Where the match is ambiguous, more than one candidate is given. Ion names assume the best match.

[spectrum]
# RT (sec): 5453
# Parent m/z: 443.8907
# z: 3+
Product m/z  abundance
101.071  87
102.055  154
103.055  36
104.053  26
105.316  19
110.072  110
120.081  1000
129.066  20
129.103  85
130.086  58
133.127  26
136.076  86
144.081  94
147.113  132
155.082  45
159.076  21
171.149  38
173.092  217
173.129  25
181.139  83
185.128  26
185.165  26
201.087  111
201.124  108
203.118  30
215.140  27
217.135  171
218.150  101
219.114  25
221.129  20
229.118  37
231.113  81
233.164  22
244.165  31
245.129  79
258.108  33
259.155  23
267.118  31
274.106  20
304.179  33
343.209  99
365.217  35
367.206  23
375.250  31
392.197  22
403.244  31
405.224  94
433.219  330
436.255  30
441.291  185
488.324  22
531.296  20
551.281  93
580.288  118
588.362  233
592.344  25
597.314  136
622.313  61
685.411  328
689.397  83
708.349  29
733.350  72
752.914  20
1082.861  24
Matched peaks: y1 (147.113), y2 (218.150), y3 (365.217), y4 (436.255), y5 (551.281), y6 (622.313), b2 (304.179), b3 (433.219), b4 (580.288), b5 (708.349), y1-H2O (129.103), y1-NH3 (130.086), y2-NH3 (201.124), y7-NH3 (733.350), b2-NH3++ (144.081), a3 (405.224), int. AF (219.114), int. ADA (258.108), imm(Q) (101.071), imm(E) (102.055), imm(F) (120.081)
Top candidate: RFEFQADAFAK
Posterior probability: 99%
Next best: -
Modified residues: none
Theoretical neutral mass: 1328.6513 Da
Precursor mass error: -0.8 ppm
From protein: CAAX prenyl protease 1 homolog (ZMPSTE24, O75844)
Residues: 413-423
Protein's organism: Homo sapiens
Residues the ladder does not order: R1-F2

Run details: The sample derives from Homo sapiens. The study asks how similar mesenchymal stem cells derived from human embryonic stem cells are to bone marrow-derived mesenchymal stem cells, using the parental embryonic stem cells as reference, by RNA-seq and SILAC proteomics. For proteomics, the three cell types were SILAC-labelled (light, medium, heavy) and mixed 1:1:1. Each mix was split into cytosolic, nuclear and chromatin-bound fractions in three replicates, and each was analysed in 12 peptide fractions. Sample details: material: cultured cells; method: SILAC triplex (light, medium, heavy), Q Exactive HCD DDA; mixed cell types: embryonic stem cells, embryonic stem cell-derived MSC, bone marrow-derived MSC; extract: cytosolic protein fraction; fraction: 5. Protein cleavage by trypsin. The fragmentation method was HCD.